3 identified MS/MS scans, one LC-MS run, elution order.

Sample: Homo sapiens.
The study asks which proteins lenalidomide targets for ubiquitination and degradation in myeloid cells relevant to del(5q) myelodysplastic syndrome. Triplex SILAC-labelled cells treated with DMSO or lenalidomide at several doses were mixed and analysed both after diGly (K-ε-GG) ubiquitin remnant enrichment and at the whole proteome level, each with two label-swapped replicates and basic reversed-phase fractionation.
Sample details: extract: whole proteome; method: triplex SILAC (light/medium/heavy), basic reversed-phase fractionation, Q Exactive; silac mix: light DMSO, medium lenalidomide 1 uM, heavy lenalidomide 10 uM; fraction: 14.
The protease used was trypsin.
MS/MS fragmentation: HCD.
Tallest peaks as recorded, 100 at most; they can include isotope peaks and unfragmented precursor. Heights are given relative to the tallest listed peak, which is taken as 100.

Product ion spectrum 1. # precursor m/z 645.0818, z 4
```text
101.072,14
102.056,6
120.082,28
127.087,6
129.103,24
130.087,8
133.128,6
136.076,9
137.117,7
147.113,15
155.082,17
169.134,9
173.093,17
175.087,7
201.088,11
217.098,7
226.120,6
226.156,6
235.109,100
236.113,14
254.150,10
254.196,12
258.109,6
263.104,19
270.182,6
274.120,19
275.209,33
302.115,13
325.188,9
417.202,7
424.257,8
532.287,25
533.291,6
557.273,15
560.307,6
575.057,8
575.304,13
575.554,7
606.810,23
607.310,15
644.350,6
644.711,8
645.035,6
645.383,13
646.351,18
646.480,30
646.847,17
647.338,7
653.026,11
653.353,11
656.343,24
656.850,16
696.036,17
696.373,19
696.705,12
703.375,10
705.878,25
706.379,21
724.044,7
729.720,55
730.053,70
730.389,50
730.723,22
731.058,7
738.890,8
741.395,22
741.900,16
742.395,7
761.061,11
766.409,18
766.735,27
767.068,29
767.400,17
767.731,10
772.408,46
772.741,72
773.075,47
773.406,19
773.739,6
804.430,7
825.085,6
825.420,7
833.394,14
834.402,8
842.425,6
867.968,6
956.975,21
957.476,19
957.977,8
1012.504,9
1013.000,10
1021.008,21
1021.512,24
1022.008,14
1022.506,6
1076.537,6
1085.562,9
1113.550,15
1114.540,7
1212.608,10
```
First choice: DFQTETIRQEQELRN(deam)GGAIDKK
Confidence: 90%
Formula: C108H177N33O40
Share of listed intensity explained: 43%
Marked peaks:
- y(1), 147.11
- y(2), 275.21
- y(17)^3, 653.03
- y(18)^3, 696.04
- y(19)^3, 729.72
- y(20)^3, 772.41
- b(2), 263.10
- y(1)-18, 129.10
- y(1)-17, 130.09
- y(19)-17^2, 1085.56
- a(2), 235.11
- immonium Q, 101.07
- immonium E, 102.06
- immonium F, 120.08
- a(2) 13C, 236.11
- y(18)^3 13C, 696.37
- y(18)^3 13C2, 696.71
- y(19)^3 13C, 730.05
- y(19)^3 13C2, 730.39
- y(19)^3 13C3, 730.72
- y(20)^3 13C, 772.74
- y(20)^3 13C2, 773.08
- y(20)^3 13C3, 773.41

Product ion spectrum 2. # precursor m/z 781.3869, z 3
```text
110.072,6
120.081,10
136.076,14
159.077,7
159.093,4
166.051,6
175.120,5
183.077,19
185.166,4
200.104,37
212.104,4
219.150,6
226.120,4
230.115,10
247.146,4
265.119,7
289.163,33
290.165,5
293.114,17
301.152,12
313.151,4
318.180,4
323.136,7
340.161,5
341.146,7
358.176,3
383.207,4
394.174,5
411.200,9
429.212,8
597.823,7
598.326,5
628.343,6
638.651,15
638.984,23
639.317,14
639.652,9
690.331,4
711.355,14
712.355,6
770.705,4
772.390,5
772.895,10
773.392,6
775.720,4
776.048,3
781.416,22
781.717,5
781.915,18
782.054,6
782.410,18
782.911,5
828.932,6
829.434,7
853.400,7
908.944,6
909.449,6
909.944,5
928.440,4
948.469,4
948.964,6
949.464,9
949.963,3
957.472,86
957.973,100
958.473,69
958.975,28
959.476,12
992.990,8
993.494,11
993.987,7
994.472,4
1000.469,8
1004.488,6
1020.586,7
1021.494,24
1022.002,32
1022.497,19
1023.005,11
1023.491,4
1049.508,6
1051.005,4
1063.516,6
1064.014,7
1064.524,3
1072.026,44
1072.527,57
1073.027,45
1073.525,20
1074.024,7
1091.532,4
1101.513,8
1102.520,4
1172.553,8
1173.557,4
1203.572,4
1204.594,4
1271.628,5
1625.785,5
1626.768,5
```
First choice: AQTGAPC(cam)LSFDIVRDHLGDNR
Confidence: 99%
Formula: C98H156N32O33S
Share of listed intensity explained: 69%
Marked peaks:
- y(1), 175.12
- y(2), 289.16
- y(6), 711.36
- y(10)^2, 597.82
- y(13)^2, 772.39
- y(14)^2, 828.93
- y(15)^2, 908.94
- y(16)^2, 957.47
- y(17)^2, 992.99
- y(18)^2, 1021.49
- y(19)^2, 1072.03
- b(2), 200.10
- b(3), 301.15
- b(4), 358.18
- b(5), 429.21
- y(16)-18^2, 948.47
- y(16)-17^2, 948.96
- y(19)-17^2, 1063.52
- b(2)-17, 183.08
- b(4)-18, 340.16
- b(4)-17, 341.15
- b(5)-18, 411.20
- internal TG, 159.08
- internal QT-18, 212.10
- internal GAP, 226.12
- internal QT, 230.12
- immonium H, 110.07
- immonium F, 120.08
- y(2) 13C, 290.17
- y(10)^2 13C, 598.33
- y(6) 13C, 712.36
- y(14)^2 13C, 829.43
- y(15)^2 13C, 909.45
- y(15)^2 13C2, 909.94
- y(16)-17^2 13C, 949.46
- y(16)-17^2 13C2, 949.96
- y(16)^2 13C, 957.97
- y(16)^2 13C2, 958.47
- y(16)^2 13C3, 958.98
- y(17)^2 13C, 993.49
- y(17)^2 13C2, 993.99
- y(18)^2 13C, 1022.00
- y(18)^2 13C2, 1022.50
- y(18)^2 13C3, 1023.01
- y(19)-17^2 13C, 1064.01
- y(19)-17^2 13C2, 1064.52
- y(19)^2 13C, 1072.53
- y(19)^2 13C2, 1073.03
- y(19)^2 13C3, 1073.53

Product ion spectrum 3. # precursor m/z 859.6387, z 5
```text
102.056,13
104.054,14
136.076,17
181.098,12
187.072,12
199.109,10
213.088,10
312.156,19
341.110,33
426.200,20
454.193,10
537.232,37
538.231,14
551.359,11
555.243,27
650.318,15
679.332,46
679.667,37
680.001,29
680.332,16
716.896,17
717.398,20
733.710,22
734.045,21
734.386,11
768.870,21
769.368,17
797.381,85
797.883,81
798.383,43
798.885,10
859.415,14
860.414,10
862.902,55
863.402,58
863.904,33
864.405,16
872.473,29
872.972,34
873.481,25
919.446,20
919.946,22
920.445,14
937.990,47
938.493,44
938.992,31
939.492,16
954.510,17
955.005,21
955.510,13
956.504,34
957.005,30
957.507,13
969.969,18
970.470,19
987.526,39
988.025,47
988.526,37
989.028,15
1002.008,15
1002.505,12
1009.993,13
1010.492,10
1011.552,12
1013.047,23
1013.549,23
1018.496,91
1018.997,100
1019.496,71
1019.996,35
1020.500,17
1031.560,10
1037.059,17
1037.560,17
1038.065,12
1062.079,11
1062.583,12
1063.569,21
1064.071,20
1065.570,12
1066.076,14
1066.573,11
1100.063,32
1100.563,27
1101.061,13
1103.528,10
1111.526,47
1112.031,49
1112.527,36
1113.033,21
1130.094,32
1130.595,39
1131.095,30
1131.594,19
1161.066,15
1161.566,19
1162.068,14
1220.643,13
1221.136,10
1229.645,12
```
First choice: KKSPASTFALSSQVPDVMVVGEPTLMGGEFGDEDERLITR
Confidence: 90%
Formula: C186H301N49O63S2
Share of listed intensity explained: 72%
Marked peaks:
- y(8), 1031.56
- y(13)^2, 768.87
- y(14)^2, 797.38
- y(15)^2, 862.90
- y(16)^2, 919.45
- y(17)^2, 969.97
- y(18)^2, 1018.50
- y(18)^3, 679.33
- y(20)^2, 1111.53
- y(21)^2, 1161.07
- b(14)^2, 716.90
- b(17)^2, 872.47
- b(18)^2, 937.99
- b(19)^2, 987.53
- b(20)^2, 1037.06
- b(21)^2, 1065.57
- b(22)^2, 1130.09
- internal PT-18, 181.10
- internal GE, 187.07
- internal PT, 199.11
- internal PD, 213.09
- internal VPD, 312.16
- immonium E, 102.06
- immonium M, 104.05
- y(18)^3 13C, 679.67
- y(18)^3 13C2, 680.00
- y(18)^3 13C3, 680.33
- b(14)^2 13C, 717.40
- y(13)^2 13C, 769.37
- y(14)^2 13C, 797.88
- y(14)^2 13C2, 798.38
- y(14)^2 13C3, 798.89
- y(15)^2 13C, 863.40
- y(15)^2 13C2, 863.90
- y(15)^2 13C3, 864.41
- b(17)^2 13C, 872.97
- y(16)^2 13C, 919.95
- y(16)^2 13C2, 920.45
- b(18)^2 13C, 938.49
- b(18)^2 13C2, 938.99
- b(18)^2 13C3, 939.49
- y(17)^2 13C, 970.47
- b(19)^2 13C, 988.03
- b(19)^2 13C2, 988.53
- b(19)^2 13C3, 989.03
- y(18)^2 13C, 1019.00
- y(18)^2 13C2, 1019.50
- y(18)^2 13C3, 1020.00
- b(20)^2 13C, 1037.56
- b(20)^2 13C2, 1038.07
- b(21)^2 13C, 1066.08
- b(21)^2 13C2, 1066.57
- y(20)^2 13C, 1112.03
- y(20)^2 13C2, 1112.53
- y(20)^2 13C3, 1113.03
- b(22)^2 13C, 1130.60
- b(22)^2 13C2, 1131.10
- b(22)^2 13C3, 1131.59
- y(21)^2 13C, 1161.57
- y(21)^2 13C2, 1162.07